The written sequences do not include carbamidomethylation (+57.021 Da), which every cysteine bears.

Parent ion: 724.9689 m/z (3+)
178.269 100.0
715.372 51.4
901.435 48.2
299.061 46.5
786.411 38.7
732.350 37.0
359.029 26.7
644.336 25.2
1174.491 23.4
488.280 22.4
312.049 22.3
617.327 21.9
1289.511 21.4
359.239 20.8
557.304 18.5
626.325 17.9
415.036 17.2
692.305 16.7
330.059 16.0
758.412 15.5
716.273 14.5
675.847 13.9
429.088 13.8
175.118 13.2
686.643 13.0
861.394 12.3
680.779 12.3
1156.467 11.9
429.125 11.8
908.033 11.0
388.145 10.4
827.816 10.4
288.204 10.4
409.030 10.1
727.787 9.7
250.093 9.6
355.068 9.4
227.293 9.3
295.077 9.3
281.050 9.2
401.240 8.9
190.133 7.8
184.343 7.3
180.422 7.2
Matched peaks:
y(1) +R 175.118
y(2) +I 288.204
y(3) +A 359.239
y(4) +E 488.280
y(5) +E 617.327
y(6) +D 732.350
y(7) +E 861.394
b(5) 557.304
b(6) +S 644.336
b(7) +A 715.372
b(8) +A 786.411
b(9) +D 901.435
y(10)-H3PO4 1174.491
y(11)-H3PO4 1289.511
y(12)-H3PO4++ 680.779
b(6)-H2O 626.325
a(8) 758.412
precursor-H3PO4+++ 692.305
Assignment: RSLEASAADES[+79.9663]DEDEEAIR
Certainty: 99%
Elemental formula: C82H134N25O42P; Calculated monoisotopic mass: 2171.8856 Da; Error: -0.3 ppm; Bond coverage: 12 of 18; Observed mass: 2171.885 Da

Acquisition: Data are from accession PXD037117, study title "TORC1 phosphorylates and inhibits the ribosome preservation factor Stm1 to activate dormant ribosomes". Organisms in this study: Saccharomyces cerevisiae and Homo sapiens. MS used: Orbitrap Fusion Lumos.